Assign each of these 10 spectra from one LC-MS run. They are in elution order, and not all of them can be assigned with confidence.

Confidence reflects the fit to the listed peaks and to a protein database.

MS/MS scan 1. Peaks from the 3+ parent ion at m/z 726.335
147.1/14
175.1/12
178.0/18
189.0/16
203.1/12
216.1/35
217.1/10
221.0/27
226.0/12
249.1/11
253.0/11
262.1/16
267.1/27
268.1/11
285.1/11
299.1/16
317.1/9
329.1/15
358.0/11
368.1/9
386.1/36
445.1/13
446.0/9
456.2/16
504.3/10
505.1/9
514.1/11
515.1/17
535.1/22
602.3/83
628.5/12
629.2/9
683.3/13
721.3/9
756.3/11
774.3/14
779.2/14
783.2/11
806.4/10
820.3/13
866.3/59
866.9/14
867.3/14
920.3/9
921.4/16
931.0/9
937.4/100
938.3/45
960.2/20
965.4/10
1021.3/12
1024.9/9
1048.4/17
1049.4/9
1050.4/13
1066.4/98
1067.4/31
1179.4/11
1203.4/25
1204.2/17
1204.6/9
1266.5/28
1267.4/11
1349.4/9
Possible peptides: {"KTSQLTDHSEETNSDELS(+27.99)K": "highly likely, 85%", "something unlisted": "less likely, 15%"}
Explained intensity: 20%; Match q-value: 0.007
What each peak is: y1 at 147.1, y2 at 262.1, b3-H2O at 299.1, b3 at 317.1, b4 at 445.1, b8²⁺ at 456.2, y4 at 504.3, b11²⁺ at 629.2, b7-H2O at 756.3, b7 at 774.3, y7 at 820.3, y15²⁺ at 866.9, y8 at 921.4, y16²⁺ at 931.0, y18²⁺ at 1024.9, y9 at 1050.4, y10 at 1179.4, y11 at 1266.5, y11 13C at 1267.4

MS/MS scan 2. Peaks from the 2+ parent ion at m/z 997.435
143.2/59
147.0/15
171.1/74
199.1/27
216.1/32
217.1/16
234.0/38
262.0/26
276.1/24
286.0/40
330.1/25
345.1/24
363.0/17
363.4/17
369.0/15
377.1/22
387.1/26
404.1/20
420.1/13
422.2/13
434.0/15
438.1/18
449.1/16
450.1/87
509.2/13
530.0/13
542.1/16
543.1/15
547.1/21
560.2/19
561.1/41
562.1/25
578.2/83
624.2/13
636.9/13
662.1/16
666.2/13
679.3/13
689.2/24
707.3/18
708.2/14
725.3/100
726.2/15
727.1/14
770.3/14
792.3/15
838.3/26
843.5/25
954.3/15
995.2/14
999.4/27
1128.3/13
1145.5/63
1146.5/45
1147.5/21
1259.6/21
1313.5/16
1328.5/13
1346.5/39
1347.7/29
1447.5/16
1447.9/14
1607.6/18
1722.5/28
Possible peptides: {"AVTDC(+57.02)TSNFC(+57.02)LFQST(+27.99)SK": "more likely than not, 65%", "AVTDC(+57.02)TSNFC(+57.02)LFQSTS(+27.99)K": "less likely, 20%", "AVTDC(+57.02)TSNFC(+57.02)LFQS(+27.99)TSK": "less likely, 5%"}
Too few site-determining ions to place the modification firmly.
What each peak is (first sequence): a2 at 143.2, y1 at 147.0, b2 at 171.1, y2 at 234.0, y3-H2O at 345.1, y3 at 363.0, b4 at 387.1, y4 at 450.1, b5 at 547.1, y5-H2O at 560.2, y5-NH3 at 561.1, y5 at 578.2, a7 or y6-H2O at 707.3, y6 at 725.3, y6 13C at 726.2, y7 at 838.3, a10 or y9-NH3 at 1128.3, y9 at 1145.5, y9 13C at 1146.5, y10 at 1259.6, y11 at 1346.5, y11 13C at 1347.7, y12 at 1447.5, y13 at 1607.6, y14 at 1722.5

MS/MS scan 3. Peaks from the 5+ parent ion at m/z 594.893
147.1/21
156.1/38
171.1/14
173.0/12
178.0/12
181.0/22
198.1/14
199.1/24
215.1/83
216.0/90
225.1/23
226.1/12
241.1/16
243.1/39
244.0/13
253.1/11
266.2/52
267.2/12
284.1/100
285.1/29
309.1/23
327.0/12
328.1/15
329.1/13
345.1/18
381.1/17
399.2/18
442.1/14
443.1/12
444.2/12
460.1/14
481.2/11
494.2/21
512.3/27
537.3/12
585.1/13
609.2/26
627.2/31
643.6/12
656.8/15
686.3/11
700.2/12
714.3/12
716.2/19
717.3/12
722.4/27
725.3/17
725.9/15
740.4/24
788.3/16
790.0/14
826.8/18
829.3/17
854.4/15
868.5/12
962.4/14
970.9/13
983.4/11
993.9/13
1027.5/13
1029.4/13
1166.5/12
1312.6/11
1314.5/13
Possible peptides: {"IESQEN(+0.98)SKLSQEFHSLEDKLDLDHK": "about even, 50%", "IESQ(+0.98)ENSKLSQEFHSLEDKLDLDHK": "less likely, 30%", "IESQENSKLSQEFHSLEDKLDLDHK isolated at M+1": "less likely, 15%"}
What each peak is (first sequence): y1 at 147.1, a2 at 215.1, b2-H2O at 225.1, b2 at 243.1, y2-H2O at 266.2, y2 at 284.1, y3-H2O at 381.1, y3 at 399.2, y4 at 512.3, y5-H2O at 609.2, y5 at 627.2, y11²⁺ at 656.8, y6-H2O at 722.4, y12²⁺ at 725.3, y6 at 740.4, y7 at 868.5, y16²⁺ at 970.9, y8 at 983.4, y17²⁺ at 1027.5, y11 at 1312.6

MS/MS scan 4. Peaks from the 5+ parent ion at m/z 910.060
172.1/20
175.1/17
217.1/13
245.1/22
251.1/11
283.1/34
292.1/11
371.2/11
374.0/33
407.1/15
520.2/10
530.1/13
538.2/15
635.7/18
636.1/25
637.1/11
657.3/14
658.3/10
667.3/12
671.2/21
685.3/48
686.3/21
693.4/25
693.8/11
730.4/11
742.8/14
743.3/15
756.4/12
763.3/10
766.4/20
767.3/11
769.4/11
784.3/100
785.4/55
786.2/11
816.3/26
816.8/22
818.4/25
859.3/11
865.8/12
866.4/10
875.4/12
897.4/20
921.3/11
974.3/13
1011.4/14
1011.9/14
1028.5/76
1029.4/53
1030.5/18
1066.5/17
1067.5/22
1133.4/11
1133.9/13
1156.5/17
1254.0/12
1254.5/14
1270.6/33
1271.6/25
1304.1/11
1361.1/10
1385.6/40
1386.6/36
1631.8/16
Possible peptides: {"LHTDAFVPGQPFELQFLVLENEYQVFVNS(+27.99)KPIC(+57.02)QFAHR": "more likely than not, 70%", "LHTDAFVPGQPFELQFLVLENEYQVFVNSK(+27.99)PIC(+57.02)QFAHR": "less likely, 20%"}
Too few site-determining ions to place the modification firmly.
What each peak is (first sequence): y1 at 175.1, b2 at 251.1, b5-H2O at 520.2, y4 at 530.1, b5 at 538.2, a6 at 657.3, y5 at 658.3, b6-H2O at 667.3, b6 at 685.3, b6 13C at 686.3, y11²⁺ at 693.4, y12²⁺ at 742.8, b7-H2O at 766.4, b7-H2O 13C at 767.3, b7 at 784.3, b7 13C at 785.4, y6 at 818.4, y8-NH3 or y16²⁺ at 1011.4, y8 at 1028.5, y8 13C at 1029.4, b10 at 1066.5, y9 at 1156.5, y20²⁺ or b22-H2O²⁺ at 1254.0, y10 at 1271.6, y21²⁺ at 1304.1, y11 at 1385.6, y11 13C at 1386.6, y13 at 1631.8

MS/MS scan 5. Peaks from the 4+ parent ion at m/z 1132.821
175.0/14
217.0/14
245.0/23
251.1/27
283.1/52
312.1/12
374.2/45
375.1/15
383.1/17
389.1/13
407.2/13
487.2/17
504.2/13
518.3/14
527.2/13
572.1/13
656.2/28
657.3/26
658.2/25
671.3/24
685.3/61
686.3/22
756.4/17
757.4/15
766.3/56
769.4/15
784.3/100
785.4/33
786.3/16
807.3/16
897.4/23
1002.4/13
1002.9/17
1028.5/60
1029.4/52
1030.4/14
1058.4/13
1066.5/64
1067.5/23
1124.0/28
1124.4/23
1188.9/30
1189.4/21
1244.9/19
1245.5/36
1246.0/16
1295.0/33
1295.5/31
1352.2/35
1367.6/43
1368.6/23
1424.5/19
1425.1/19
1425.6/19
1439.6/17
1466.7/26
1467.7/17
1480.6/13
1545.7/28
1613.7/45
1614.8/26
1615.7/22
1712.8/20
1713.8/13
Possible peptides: {"LHTDAFVPGQPFELQFLVLENEYQVFVN(-17.03)NKPIC(+57.02)QFAHR": "less likely, 35%", "LHTDAFVPGQPFELQFLVLENEYQVFVNN(-17.03)KPIC(+57.02)QFAHR": "less likely, 35%", "something unlisted": "less likely, 30%"}
Too few site-determining ions to place the modification firmly.
What each peak is (first sequence): y1 at 175.0, b2 at 251.1, y2 at 312.1, y3 at 383.1, b6 at 685.3, b6 13C at 686.3, a7 at 756.4, b7-H2O at 766.3, b7 at 784.3, b7 13C at 785.4, y13²⁺ at 807.3, y16²⁺ at 1002.4, y8 at 1028.5, b10 at 1066.5, b10 13C at 1067.5, y18²⁺ at 1124.0, y19²⁺ at 1188.9, y20²⁺ at 1245.5, y21²⁺ at 1295.0, y11 at 1367.6, y11 13C at 1368.6, y23²⁺ at 1424.5, b13 at 1439.6, y12 at 1466.7, y12 13C at 1467.7, y25²⁺ at 1545.7, y13 at 1613.7, y13 13C at 1614.8, y14 at 1712.8, y14 13C at 1713.8

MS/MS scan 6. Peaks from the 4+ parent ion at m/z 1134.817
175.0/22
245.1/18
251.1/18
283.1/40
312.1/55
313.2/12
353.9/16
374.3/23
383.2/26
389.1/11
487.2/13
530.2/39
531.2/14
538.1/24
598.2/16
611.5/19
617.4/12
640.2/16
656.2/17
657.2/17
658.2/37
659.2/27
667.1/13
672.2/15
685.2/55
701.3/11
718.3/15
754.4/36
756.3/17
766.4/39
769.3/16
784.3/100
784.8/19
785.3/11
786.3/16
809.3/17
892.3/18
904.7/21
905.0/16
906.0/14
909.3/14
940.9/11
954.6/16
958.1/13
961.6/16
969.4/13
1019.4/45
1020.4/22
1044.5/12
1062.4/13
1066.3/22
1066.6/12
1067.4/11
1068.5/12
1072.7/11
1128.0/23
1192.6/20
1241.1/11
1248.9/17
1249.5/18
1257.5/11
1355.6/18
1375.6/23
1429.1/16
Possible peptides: {"LHTDAFVPGQPFELQFLVLENEYQVFVNNKPIC(+47.98)QFAHR": "highly likely, 90%"}
Explained intensity: 49%
What each peak is: y1 at 175.0, b2 at 251.1, y2 at 312.1, y3 at 383.2, y4 at 530.2, y4 13C at 531.2, b5 at 538.1, y5-H2O at 640.2, y5 at 658.2, b6 at 685.2, b7-H2O at 766.4, b7 at 784.3, y6 at 809.3, y8 at 1019.4, y8 13C at 1020.4, b10 at 1066.6, y18²⁺ at 1128.0, y19²⁺ at 1192.6, y20²⁺ at 1249.5, y22²⁺ at 1355.6, y11 at 1375.6, y23²⁺ at 1429.1

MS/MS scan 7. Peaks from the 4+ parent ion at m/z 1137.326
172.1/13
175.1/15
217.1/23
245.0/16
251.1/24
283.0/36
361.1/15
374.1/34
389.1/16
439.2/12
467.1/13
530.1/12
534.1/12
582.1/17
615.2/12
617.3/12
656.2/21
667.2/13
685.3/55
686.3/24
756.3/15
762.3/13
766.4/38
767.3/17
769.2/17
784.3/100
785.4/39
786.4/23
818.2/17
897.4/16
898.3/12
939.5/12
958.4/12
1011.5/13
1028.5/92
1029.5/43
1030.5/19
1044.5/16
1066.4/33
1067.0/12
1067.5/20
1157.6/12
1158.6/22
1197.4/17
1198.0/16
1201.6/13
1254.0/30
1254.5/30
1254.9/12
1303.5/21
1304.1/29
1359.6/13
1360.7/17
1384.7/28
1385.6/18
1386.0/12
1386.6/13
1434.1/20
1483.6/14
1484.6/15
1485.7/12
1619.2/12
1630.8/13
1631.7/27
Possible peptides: {"LHTDAFVPGQPFELQFLVLENEYQVFVNS(+27.99)KPIC(+57.02)QFAHR": "about even, 50%", "LHTDAFVPGQPFELQFLVLENEYQVFVNNKPIC(+57.02)QFAHR isolated at M+1": "less likely, 20%", "LHTDAFVPGQPFELQFLVLENEYQVFVNSK(+27.99)PIC(+57.02)QFAHR": "less likely, 20%"}
What each peak is (first sequence): y1 at 175.1, b2 at 251.1, a4 at 439.2, b4 at 467.1, y4 at 530.1, b6-H2O at 667.2, b6 at 685.3, b6 13C at 686.3, a7 at 756.3, b7-H2O at 766.4, b7-H2O 13C at 767.3, b7 at 784.3, b7 13C at 785.4, y6 at 818.2, y8 at 1028.5, y8 13C at 1029.5, b10 at 1066.4, y19²⁺ at 1197.4, y20²⁺ at 1254.0, y21²⁺ at 1304.1, y22²⁺ or y34³⁺ at 1360.7, y11 at 1385.6, y23²⁺ at 1434.1, y12 at 1484.6, y12 13C at 1485.7, y26²⁺ at 1619.2, y13 at 1631.7

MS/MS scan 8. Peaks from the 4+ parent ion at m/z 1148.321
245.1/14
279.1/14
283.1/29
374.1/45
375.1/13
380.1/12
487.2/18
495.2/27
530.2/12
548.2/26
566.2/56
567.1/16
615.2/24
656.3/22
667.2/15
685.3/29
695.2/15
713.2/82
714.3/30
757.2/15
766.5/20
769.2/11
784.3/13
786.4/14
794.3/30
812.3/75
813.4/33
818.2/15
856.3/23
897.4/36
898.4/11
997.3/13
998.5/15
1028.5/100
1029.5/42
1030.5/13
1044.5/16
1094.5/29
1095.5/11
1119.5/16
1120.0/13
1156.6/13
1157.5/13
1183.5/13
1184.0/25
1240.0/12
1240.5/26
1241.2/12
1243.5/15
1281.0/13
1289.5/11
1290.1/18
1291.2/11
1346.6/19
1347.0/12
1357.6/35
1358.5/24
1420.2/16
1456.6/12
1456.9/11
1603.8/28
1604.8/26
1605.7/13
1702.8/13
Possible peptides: {"VRTDAFM(+15.99)PGQSFELRFLVLEN(+0.98)EYQVFVNSKPIC(+57.02)QFAHR": "more likely than not, 75%", "VRTDAFM(+15.99)PGQSFELRFLVLENEYQVFVN(+0.98)SKPIC(+57.02)QFAHR": "less likely, 5%", "something unlisted": "less likely, 20%"}
What each peak is (first sequence): y4 at 530.2, y6 at 818.2, y8 at 1028.5, y8 13C at 1029.5, b10 at 1119.5, y9 at 1156.6, y19²⁺ at 1184.0, y20²⁺ at 1240.5, y10 at 1243.5, y21²⁺ or b22-H2O²⁺ at 1290.1, y22²⁺ at 1346.6, y11 at 1357.6, y11 13C at 1358.5, y23²⁺ at 1420.2, y12 at 1456.6, y13 at 1603.8, y13 13C at 1604.8, y14 at 1702.8

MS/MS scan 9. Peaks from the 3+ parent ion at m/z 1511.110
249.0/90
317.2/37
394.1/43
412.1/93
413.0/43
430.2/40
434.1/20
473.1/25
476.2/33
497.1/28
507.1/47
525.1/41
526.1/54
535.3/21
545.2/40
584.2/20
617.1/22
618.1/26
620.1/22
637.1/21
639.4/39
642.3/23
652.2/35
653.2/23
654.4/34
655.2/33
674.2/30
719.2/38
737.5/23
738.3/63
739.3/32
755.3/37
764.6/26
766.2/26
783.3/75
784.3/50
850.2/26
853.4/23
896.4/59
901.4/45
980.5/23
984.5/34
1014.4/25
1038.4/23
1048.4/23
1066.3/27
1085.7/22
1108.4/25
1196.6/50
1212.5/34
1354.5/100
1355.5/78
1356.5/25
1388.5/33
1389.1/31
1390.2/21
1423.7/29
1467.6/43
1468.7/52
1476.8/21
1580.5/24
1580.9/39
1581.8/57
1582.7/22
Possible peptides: {"LLPETPSDPFAIWQITDRDYRPQVGVIAD(-18.01)PSSKTLSFFNK": "less likely, 10%", "LLPETPSDPFAIWQITD(-18.01)RDYRPQVGVIADPSSKTLSFFNK": "less likely, 5%", "LLPETPSDPFAIWQITDRD(-18.01)YRPQVGVIADPSSKTLSFFNK": "less likely, 5%", "something unlisted": "more likely than not, 80%"}
Too few site-determining ions to place the modification firmly.
What each peak is (first sequence): y5 at 642.3, b7 at 738.3, b7 13C at 739.3, y6 at 755.3, b8 at 853.4, y8 at 984.5, y13 at 1423.7, b13 at 1467.6, y26²⁺ at 1468.7

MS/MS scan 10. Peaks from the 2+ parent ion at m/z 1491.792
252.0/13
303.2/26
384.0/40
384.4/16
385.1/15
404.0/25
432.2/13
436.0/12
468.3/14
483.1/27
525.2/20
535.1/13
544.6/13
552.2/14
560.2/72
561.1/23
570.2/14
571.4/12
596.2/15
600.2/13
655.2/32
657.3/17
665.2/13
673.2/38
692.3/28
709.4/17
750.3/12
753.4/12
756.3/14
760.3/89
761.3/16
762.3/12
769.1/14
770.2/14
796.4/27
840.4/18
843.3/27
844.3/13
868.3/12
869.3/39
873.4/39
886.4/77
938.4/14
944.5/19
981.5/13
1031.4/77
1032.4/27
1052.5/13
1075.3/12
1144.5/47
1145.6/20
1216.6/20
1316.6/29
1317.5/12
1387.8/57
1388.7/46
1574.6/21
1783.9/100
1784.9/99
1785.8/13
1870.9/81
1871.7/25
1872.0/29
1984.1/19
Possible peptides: no peptide assigned

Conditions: The peptides result from digestion with trypsin. The method of fragmentation was HCD. Fragments were measured at unit resolution, so match them within 0.5 m/z.